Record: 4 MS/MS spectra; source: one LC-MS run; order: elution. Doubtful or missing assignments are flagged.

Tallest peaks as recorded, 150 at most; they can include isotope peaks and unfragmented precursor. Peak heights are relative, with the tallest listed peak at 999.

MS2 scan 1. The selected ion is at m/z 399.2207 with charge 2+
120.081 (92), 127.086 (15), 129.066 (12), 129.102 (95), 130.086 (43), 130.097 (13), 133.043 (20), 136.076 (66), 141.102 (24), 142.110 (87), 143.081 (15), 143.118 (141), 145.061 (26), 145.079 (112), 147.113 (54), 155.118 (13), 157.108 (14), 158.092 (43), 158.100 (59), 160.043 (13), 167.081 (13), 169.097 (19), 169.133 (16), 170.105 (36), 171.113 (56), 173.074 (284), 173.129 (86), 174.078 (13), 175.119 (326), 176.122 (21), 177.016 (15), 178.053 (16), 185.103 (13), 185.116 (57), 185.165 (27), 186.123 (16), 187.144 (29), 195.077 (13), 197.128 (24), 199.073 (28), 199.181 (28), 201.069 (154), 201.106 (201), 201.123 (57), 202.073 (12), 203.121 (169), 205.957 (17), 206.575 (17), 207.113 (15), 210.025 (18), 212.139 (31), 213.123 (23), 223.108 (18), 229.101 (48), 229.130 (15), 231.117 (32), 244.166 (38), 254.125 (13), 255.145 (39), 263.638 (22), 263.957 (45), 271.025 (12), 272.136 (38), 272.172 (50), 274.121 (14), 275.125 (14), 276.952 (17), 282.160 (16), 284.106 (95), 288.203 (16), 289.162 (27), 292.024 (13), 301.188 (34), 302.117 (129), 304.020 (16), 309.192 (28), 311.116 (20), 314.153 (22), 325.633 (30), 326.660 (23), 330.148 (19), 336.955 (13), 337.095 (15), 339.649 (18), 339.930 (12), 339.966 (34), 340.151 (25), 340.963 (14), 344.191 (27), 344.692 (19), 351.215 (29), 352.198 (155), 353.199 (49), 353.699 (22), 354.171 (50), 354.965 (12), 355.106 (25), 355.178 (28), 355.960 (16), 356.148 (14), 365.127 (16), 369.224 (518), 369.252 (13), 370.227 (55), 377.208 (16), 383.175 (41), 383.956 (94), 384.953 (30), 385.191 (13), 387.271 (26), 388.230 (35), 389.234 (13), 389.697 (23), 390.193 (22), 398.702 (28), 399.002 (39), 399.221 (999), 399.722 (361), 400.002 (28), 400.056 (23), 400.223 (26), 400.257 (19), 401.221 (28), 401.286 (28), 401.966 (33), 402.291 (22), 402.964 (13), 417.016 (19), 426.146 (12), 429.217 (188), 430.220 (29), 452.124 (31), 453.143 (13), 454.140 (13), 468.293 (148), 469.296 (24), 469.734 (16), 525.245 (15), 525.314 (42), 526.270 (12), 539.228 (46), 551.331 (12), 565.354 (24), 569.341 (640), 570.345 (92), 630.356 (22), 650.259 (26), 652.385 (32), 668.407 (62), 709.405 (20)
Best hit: unknown

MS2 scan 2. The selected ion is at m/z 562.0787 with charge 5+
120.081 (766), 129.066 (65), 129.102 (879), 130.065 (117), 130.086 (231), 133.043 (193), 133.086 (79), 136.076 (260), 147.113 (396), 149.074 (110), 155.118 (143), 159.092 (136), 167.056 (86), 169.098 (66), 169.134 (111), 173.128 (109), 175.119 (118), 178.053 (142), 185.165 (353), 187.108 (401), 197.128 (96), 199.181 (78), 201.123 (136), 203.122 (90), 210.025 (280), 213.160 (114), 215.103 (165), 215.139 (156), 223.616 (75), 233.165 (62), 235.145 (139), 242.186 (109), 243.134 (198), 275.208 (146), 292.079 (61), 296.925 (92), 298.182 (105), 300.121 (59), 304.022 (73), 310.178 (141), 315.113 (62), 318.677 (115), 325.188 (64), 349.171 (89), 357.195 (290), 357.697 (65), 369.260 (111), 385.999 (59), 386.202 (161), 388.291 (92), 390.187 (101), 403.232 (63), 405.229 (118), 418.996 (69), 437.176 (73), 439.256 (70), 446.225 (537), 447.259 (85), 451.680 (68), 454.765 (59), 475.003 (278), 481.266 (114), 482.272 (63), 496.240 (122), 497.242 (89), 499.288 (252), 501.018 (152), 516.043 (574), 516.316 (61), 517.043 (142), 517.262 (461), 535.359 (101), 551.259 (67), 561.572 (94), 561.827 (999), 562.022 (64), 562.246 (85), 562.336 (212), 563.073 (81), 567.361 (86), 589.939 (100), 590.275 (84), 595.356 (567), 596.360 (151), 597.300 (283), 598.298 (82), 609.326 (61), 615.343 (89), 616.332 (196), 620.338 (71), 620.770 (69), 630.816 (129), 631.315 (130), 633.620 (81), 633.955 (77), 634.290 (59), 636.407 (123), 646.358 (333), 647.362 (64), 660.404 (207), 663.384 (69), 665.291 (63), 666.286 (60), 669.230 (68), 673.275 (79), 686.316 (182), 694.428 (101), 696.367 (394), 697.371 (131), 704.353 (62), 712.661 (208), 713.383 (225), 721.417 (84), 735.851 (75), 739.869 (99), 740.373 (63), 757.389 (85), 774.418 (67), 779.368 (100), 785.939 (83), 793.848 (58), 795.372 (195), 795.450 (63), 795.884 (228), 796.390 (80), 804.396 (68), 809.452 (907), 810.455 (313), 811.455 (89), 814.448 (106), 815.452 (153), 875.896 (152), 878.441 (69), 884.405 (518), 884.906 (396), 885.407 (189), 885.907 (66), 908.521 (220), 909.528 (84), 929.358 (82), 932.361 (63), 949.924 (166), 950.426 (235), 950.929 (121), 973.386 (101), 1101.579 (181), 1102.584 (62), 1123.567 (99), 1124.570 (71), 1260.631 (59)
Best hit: LVRPEVDVMC[Carbamidomethyl]T[Formyl]AFHDNEETFLKK
Assignment confidence: 0.90
Fragment annotation: 120.081 Imm-F, 129.102 y1-H2O, 130.086 y1-NH3, 133.043 Imm-C(cam), 147.113 y1, 185.165 a2, 213.160 b2, 275.208 y2, 298.182 b5++, 369.260 b3, 388.291 y3, 405.229 b7++, 454.765 b8++, 482.272 VRPE internal, 535.359 y4, 567.361 a5, 589.939 y14+++, 590.275 y14+++ M+1, 595.356 b5, 596.360 b5 M+1, 630.816 y10++, 631.315 y10++ M+1, 633.620 y15+++, 633.955 y15+++ M+1, 634.290 y15+++ M+2, 636.407 y5, 694.428 b6, 704.353 y11++, 739.869 y12++, 740.373 y12++ M+1, 804.396 y13++, 809.452 b7, 810.455 b7 M+1, 811.455 b7 M+2, 875.896 y14-NH3++, 884.405 y14++, 884.906 y14++ M+1, 885.407 y14++ M+2, 885.907 y14++ M+3, 908.521 b8, 909.528 b8 M+1, 949.924 y15++, 950.426 y15++ M+1, 950.929 y15++ M+2, 1123.567 y9, 1124.570 y9 M+1, 1260.631 y10

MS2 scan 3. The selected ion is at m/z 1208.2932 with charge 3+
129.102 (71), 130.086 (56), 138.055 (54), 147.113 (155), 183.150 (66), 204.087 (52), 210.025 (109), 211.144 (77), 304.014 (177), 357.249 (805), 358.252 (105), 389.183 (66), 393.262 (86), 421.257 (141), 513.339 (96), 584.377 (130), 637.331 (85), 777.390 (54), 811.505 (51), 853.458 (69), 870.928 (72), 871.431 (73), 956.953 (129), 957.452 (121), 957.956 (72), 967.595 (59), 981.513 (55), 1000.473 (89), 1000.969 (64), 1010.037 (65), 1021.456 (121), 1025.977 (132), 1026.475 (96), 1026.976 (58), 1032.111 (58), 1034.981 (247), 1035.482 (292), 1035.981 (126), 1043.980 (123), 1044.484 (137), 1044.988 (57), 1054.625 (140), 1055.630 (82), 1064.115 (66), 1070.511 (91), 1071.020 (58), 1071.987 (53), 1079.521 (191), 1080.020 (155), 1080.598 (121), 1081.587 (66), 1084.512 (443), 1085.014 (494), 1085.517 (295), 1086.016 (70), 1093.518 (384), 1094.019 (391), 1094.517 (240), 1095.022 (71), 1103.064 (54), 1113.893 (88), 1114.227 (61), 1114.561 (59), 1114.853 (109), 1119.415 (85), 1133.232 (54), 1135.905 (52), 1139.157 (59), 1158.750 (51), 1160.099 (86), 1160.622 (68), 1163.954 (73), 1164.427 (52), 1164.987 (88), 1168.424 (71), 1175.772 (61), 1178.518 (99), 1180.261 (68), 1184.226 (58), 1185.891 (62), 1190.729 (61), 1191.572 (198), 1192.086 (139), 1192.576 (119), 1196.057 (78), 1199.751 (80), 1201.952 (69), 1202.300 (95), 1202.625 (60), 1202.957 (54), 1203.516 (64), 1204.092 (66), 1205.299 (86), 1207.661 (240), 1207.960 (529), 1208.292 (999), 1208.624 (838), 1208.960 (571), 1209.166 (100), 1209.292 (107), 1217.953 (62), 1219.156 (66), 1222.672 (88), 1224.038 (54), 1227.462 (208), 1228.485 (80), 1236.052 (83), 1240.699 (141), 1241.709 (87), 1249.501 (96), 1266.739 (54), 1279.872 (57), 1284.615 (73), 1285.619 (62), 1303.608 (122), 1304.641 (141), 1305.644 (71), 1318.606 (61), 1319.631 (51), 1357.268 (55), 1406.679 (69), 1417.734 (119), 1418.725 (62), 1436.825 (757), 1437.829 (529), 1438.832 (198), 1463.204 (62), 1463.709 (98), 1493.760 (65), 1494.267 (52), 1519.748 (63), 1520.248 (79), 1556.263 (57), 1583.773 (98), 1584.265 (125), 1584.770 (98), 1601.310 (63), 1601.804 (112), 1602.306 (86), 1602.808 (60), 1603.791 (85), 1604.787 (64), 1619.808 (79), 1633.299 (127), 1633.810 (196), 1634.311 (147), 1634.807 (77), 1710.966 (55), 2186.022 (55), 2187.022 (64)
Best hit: LGIHSESC[Carbamidomethyl]HGLILGEHGDSSVPVWSGVNIAGVPLK with an M+1 precursor
Assignment confidence: 0.99
Fragment annotation: 129.102 y1-H2O, 130.086 y1-NH3, 147.113 y1, 183.150 PL-CO internal, 211.144 PL internal, 357.249 y3, 358.252 y3 M+1, 393.262 a4, 421.257 b4, 513.339 y5, 584.377 y6, 637.331 b6, 811.505 y8, 870.928 b16++, 871.431 b16++ M+1, 956.953 b18++, 957.452 b18++ M+1, 957.956 b18++ M+2, 967.595 y10, 1000.473 b19++, 1000.969 b19++ M+1, 1010.037 y20++, 1021.456 b9, 1034.981 b20-H2O++, 1035.482 b20-H2O++ M+1, 1035.981 b20-H2O++ M+2, 1043.980 b20++, 1044.484 b20++ M+1, 1044.988 b20++ M+2, 1054.625 y11, 1055.630 y11 M+1, 1084.512 b21-H2O++, 1085.014 b21-H2O++ M+1, 1085.517 b21-H2O++ M+2, 1086.016 b21-H2O++ M+3, 1093.518 b21++, 1094.019 b21++ M+1, 1094.517 b21++ M+2, 1095.022 b21++ M+3, 1103.064 y22++, 1201.952 p-H2O+++, 1207.960 p+++, 1208.292 p+++ M+1, 1208.624 p+++ M+2, 1208.960 p+++ M+3, 1240.699 y12, 1241.709 y12 M+1, 1284.615 b24++, 1304.641 b12, 1305.644 b12 M+1, 1417.734 b13, 1418.725 b13 M+1, 1436.825 y14, 1437.829 y14 M+1, 1438.832 y14 M+2, 1463.204 b28++, 1463.709 b28++ M+1, 1519.748 b29++, 1520.248 b29++ M+1, 1583.773 b31++, 1584.265 b31++ M+1, 1584.770 b31++ M+2, 1601.310 y31++, 1601.804 y31++ M+1, 1602.306 y31++ M+2, 1602.808 y31++ M+3, 1603.791 b15, 1604.787 b15 M+1, 1633.299 b32++, 1633.810 b32++ M+1, 1634.311 b32++ M+2, 1634.807 b32++ M+3, 2186.022 b21, 2187.022 b21 M+1

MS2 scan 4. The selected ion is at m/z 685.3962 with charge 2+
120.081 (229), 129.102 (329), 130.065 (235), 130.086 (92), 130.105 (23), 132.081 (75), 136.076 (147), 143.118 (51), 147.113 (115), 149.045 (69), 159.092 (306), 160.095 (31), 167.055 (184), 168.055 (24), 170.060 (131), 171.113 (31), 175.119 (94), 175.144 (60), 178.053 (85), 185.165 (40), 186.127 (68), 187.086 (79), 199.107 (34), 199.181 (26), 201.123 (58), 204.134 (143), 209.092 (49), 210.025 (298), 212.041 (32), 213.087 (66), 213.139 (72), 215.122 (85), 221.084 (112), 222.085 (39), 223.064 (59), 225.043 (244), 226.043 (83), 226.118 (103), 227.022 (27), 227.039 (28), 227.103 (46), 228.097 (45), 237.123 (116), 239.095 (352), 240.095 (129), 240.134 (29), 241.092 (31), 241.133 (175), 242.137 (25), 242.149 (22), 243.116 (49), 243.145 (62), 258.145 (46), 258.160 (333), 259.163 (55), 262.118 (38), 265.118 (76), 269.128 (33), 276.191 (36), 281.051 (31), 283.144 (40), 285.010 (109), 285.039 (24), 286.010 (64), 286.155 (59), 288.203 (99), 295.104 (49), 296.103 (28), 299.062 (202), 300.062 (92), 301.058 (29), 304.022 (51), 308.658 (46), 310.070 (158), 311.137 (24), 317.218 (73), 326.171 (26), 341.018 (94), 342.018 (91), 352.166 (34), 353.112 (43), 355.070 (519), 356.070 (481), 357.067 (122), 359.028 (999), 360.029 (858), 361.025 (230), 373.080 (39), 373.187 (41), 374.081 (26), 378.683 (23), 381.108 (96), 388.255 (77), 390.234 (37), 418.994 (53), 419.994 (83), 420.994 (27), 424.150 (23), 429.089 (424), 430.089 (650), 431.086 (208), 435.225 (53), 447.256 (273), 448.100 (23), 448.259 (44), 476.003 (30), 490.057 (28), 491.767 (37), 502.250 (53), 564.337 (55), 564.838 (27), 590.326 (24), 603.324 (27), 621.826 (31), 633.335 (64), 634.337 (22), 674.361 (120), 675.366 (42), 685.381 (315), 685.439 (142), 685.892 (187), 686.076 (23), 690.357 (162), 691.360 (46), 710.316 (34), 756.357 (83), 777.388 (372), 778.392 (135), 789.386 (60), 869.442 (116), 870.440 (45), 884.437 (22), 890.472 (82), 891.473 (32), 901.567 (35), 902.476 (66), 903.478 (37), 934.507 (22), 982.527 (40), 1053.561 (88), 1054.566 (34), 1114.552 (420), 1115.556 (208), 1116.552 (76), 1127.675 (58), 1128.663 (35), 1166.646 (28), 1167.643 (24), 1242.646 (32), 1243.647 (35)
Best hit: no reliable match

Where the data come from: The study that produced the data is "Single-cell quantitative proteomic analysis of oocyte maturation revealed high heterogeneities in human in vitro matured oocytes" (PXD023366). Material from Homo sapiens was analysed. Experimental condition: material: oocyte (single cell); time: metaphase II; treatment: in vivo maturation. enzyme=trypsin. Fragmentation was carried out by HCD, with Q Exactive HF as the instrument.